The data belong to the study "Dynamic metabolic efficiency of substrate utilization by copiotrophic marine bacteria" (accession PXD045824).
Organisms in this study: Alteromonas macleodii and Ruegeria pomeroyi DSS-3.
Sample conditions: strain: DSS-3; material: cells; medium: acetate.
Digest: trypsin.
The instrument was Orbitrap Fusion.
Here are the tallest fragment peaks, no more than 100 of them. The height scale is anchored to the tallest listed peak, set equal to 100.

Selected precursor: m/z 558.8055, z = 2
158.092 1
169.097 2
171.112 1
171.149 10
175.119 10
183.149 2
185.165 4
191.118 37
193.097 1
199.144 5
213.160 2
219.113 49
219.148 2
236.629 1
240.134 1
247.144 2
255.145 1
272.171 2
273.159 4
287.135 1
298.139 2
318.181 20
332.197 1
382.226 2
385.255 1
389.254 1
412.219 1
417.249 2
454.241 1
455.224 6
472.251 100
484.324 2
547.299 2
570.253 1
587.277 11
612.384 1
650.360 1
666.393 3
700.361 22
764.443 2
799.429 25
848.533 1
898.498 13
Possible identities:
  AFVVLDPAER, probability 99%
Elemental formula: C51H81N13O15
Calculated monoisotopic mass: 1115.5975 Da
Error: -1.0 ppm
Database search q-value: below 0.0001
Protein: Glycine--tRNA ligase beta subunit (glyS, Q5LTQ5)
Precursor neutral mass: 1115.596 Da
Stretches of unproven order: A1-F2, P7-E9
Fragment ions: 472.251 = y4 | 219.113 = b2 | 191.118 = a2 | 799.429 = y7 | 700.361 = y6 | 318.181 = b3 | 898.498 = y8 | 587.277 = y5 | 175.119 = y1 | 171.149 = internal VV-CO | 455.224 = y4-NH3 | 199.144 = internal VV | 185.165 = internal VL-CO | 417.249 = b4 | 219.148 = internal FV-CO | 247.144 = internal FV | 298.139 = internal PAE | 213.160 = internal VL | 169.097 = internal PA | 570.253 = y5-NH3 | 389.254 = a4 | 454.241 = y4-H2O | 287.135 = y2-NH3 | 158.092 = y1-NH3
Another precursor seems to contribute: LGLRPEPISTQVIPR/3 at m/z 559.33, with 171.112 = b2 | 272.171 = y2 | 385.255 = y3 | 484.324 = y4 | 612.384 = y5 | 666.393 = b6